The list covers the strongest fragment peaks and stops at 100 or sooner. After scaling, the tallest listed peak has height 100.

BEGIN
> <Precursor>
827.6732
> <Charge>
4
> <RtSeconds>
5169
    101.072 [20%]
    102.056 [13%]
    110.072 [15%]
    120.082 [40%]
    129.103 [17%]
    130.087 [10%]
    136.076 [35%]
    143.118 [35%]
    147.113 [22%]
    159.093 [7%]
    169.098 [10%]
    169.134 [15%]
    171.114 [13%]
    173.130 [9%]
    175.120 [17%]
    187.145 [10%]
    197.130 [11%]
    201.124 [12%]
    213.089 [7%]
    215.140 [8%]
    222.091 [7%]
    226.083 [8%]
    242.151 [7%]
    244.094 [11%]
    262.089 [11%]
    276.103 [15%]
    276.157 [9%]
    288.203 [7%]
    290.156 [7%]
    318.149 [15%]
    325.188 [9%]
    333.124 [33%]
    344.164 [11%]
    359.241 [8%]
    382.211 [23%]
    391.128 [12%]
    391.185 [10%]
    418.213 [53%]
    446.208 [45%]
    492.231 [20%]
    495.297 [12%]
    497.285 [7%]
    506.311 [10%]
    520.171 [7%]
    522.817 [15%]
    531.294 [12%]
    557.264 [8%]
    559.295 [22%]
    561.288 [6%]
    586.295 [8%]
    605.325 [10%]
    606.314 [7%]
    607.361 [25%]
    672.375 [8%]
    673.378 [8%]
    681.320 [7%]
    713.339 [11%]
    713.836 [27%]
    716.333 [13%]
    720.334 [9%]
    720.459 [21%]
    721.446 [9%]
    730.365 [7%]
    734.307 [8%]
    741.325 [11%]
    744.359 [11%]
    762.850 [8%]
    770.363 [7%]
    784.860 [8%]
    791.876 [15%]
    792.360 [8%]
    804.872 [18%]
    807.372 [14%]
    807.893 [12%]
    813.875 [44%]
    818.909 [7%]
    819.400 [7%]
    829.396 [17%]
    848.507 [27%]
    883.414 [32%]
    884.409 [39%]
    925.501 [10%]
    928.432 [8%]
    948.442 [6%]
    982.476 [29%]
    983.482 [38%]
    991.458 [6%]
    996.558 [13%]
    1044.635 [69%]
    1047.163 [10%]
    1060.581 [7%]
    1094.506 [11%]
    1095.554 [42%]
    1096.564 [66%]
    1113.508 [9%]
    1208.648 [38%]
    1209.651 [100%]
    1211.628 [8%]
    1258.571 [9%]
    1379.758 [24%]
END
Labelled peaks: Q immonium (101.072), E immonium (102.056), F immonium (120.082), a2 (173.130), y1 (175.120), b2 (201.124), y2 (288.203), y3 (359.241), y4 (506.311), y9^2 (522.817), y5 (607.361), b7-17 (713.339), b13^2 (716.333), b7 (730.365), b15-18^2 (807.372), b15-17^2 (807.893), y7 (848.507), y9 (1044.635)
Possible sequences:
* LSQTSNVDKEEEAVTIEM[+15.9949]NEPVQLTFALR (90%)
Modifications: oxidation on M18; Bonds covered: 10 of 28; Source protein: Proliferating cell nuclear antigen (PCNA, P12004); Protein positions: 182-210
Probable second peptide in the scan: GAM[+15.9949]GIILVYDITDEK (2+), giving y1 (147.113), b3 (276.103), y2 (276.157), b4 (333.124), y3 (391.185), b5 (446.208), y4 (492.231), b6 (559.295), b7 (672.375), y7 (883.414), y8 (982.476), y9 (1095.554), y10 (1208.648)

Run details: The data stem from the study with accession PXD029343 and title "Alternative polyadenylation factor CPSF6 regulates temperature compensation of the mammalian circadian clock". The analysed material came from Homo sapiens. The sample: strain: U-2 OS; material: cells. The protein sample was treated with trypsin for digestion. Instrument: Q Exactive HF, HCD.